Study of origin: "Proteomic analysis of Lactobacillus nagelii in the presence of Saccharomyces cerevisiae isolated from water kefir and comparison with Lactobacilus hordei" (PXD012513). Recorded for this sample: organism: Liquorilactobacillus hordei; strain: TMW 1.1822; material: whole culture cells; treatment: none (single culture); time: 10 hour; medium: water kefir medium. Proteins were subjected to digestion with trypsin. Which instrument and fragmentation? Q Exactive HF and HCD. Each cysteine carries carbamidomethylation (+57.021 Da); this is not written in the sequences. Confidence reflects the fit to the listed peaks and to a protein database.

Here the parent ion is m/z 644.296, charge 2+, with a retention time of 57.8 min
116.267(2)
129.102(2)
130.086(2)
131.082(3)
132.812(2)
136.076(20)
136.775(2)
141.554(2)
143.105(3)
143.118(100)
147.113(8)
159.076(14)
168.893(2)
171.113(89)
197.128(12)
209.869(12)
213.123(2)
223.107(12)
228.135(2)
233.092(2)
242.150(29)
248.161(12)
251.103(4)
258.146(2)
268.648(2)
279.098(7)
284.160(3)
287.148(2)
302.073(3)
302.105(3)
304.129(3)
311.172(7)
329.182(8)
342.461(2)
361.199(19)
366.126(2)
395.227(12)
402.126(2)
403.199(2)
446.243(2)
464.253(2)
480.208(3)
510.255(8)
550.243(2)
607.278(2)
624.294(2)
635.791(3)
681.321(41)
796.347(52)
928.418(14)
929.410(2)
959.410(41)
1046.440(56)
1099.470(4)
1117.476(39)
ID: GLASYDGNDFTK (confidence 0.99)
Formula: C56H82N14O21; Calculated mass: 1286.5779 Da; Organism: Liquorilactobacillus hordei; Residues whose order the peaks leave open: G1-L2
Fragment matches:
y(1): 147.113
y(2): 248.161
y(3): 395.227
y(4): 510.255
y(5): 624.294
y(6): 681.321
y(7): 796.347
y(8): 959.410
y(8)(2+): 480.208
y(9): 1046.440
y(10): 1117.476
b(2): 171.113
b(3): 242.150
b(4): 329.182
b(6): 607.278
y(1)-H2O: 129.102
y(1)-NH3: 130.086
y(10)-H2O: 1099.470
y(10)-H2O(2+): 550.243
b(4)-H2O: 311.172
a(2): 143.118
int(AS-CO): 131.082
int(AS): 159.076
int(SY-CO): 223.107
int(SY-H2O): 233.092
int(SY): 251.103
int(YD): 279.098
int(SYD): 366.126
int(DGND): 402.126
Imm-Y: 136.076